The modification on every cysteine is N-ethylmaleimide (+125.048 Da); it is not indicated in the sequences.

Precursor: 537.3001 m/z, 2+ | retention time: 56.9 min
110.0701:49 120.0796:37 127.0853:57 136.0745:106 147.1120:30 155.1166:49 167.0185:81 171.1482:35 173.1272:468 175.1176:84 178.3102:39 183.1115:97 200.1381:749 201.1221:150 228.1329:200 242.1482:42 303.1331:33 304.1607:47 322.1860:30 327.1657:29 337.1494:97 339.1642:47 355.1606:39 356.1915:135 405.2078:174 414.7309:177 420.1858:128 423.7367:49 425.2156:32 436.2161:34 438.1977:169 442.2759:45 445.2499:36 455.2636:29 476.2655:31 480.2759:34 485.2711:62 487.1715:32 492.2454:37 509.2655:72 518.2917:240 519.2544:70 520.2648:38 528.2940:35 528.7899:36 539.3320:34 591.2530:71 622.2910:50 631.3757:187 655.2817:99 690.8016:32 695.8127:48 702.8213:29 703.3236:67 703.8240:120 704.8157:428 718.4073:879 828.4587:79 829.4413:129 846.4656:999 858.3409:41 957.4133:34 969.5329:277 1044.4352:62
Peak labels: [(175.1176, "y1"), (304.1607, "y2"), (405.2078, "y3"), (518.2917, "y4"), (631.3757, "y5"), (718.4073, "y6"), (846.4656, "y7"), (423.7367, "y7 2+"), (480.2759, "y8 2+"), (228.1329, "b2"), (356.1915, "b3"), (828.4587, "y7-H2O"), (829.4413, "y7-NH3"), (414.7309, "y7-H2O 2+"), (339.1642, "b3-NH3"), (425.2156, "b4-H2O"), (200.1381, "a2"), (528.2940, "prec-H2O 2+"), (528.7899, "prec-NH3 2+"), (173.1272, "int. SL-CO"), (183.1115, "int. SL-H2O"), (201.1221, "int. SL"), (242.1482, "int. LQ")]
Top hit: NLQSLLTER
Certainty: 99%
PTMs: none
Molecular formula: C45H80N14O16
Cleavages seen: 8 of 8
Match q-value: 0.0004
Neutral mass: 1072.586 Da

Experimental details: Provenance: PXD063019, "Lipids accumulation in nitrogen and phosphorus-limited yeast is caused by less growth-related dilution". Species listed for the study: Yarrowia lipolytica and Rhodotorula toruloides. Sample details: strain: IFO0880; material: cells; method: label-free data-dependent acquisition, Orbitrap Fusion Lumos. For digestion, trypsin was used. Fragmented using HCD.